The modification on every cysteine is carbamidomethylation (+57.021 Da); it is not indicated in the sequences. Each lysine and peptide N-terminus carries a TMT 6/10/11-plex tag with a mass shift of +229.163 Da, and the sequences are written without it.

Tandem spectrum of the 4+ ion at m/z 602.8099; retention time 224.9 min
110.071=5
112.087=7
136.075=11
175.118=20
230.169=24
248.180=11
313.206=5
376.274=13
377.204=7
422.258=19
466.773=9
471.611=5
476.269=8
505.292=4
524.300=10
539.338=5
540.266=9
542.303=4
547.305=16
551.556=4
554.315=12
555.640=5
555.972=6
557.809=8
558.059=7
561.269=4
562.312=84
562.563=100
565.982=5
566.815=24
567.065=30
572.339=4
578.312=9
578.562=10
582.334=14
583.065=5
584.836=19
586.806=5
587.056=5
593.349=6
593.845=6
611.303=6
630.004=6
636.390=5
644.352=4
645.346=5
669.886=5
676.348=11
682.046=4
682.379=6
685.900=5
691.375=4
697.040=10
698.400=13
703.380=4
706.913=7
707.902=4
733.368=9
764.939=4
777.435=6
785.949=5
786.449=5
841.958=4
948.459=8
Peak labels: y1 = 175.118, b1 = 377.204, b2 = 540.266, b3 = 611.303, y6-H3PO4 = 582.334, y9-H3PO4++ = 466.773, y11-H3PO4++ = 593.349, y14-H3PO4++ = 706.913, y16-H3PO4++ = 785.949, b2-CH4SO = 476.269, b3-CH4SO = 547.305, b4-CH4SO = 676.348, b5-CH4SO = 733.368, b8-CH4SO = 948.459, prec-H3PO4++++ = 578.312, prec-CH4SO++++ = 586.806, imm(R-NH3) = 112.087, imm(Y) = 136.075, intact tag = 230.169, prec-H3PO4++++ 13C = 578.562, prec-CH4SO++++ 13C = 587.056, y16-H3PO4++ 13C = 786.449
Top candidate: M[+15.9949]YAEGTGGLPRPPRPGS[+79.9663]ALR
Probability: 90%
Molecular formula: C98[13C]4H168N30[15N]O32PS
Calculated mass: 2407.2035 Da
Matched intensity: 30%
Taxon: Chlamydomonas reinhardtii
Precursor neutral mass: 2407.210 Da
Residues the ladder does not order: E4-L19

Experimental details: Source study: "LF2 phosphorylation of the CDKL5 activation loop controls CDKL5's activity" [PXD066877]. Source organism: Chlamydomonas reinhardtii. Sample conditions: method: TMT 6-plex, Q Exactive Plus. The peptides come from proteins digested with trypsin. Fragmentation mode: HCD.